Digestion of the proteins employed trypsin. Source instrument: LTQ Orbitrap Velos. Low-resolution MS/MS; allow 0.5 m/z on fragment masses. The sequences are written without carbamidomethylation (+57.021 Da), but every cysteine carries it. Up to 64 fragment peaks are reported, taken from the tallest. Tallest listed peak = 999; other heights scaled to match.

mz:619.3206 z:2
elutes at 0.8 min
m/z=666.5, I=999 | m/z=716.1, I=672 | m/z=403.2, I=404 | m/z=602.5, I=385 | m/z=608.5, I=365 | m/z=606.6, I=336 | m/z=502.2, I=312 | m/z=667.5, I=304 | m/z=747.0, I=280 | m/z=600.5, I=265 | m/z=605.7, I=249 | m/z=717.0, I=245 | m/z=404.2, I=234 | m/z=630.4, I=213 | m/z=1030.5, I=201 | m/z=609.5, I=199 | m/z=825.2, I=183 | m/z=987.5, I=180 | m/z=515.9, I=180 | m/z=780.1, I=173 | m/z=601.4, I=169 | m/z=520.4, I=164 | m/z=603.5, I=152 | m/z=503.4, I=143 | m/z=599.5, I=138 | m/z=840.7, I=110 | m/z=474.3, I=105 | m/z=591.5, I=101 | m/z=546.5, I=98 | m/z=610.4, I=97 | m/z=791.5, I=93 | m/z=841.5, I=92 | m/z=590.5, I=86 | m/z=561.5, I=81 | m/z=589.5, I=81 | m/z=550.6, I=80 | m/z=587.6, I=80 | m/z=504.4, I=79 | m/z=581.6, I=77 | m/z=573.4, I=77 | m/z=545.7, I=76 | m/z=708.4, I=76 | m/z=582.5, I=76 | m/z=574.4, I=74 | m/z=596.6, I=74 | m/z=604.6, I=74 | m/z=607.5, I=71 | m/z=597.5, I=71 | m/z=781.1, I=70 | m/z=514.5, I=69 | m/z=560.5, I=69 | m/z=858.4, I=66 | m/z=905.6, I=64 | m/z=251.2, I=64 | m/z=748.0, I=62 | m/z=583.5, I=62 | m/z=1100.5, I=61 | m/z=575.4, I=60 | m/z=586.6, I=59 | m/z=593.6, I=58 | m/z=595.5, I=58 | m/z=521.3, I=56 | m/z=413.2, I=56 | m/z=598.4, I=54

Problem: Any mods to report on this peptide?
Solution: No, none.

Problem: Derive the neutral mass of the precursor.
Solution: By the relation M = (m/z − 1.00728) × 2, M is 1236.627 Da.

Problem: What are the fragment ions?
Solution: [(630.4, "y6"), (858.4, "y8 +ID"), (987.5, "y9 +E"), (1100.5, "y10 +L"), (251.2, "b2 +HL"), (608.5, "b5 +EID"), (905.6, "b8 +PLS"), (546.5, "b10 2+ +AD"), (403.2, "y4-NH3")]

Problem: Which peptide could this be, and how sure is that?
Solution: HLEIDPLSADK - almost certain, 99%

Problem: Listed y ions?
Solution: y6, y8, y9 and y10.

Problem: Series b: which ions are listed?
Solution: b2, b5, b8 and b10.

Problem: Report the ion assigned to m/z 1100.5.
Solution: Assignment for m/z 1100.5: y10, i.e. the last 10 residues (LEIDPLSADK), charge 1+.

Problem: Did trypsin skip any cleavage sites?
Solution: No missed cleavages.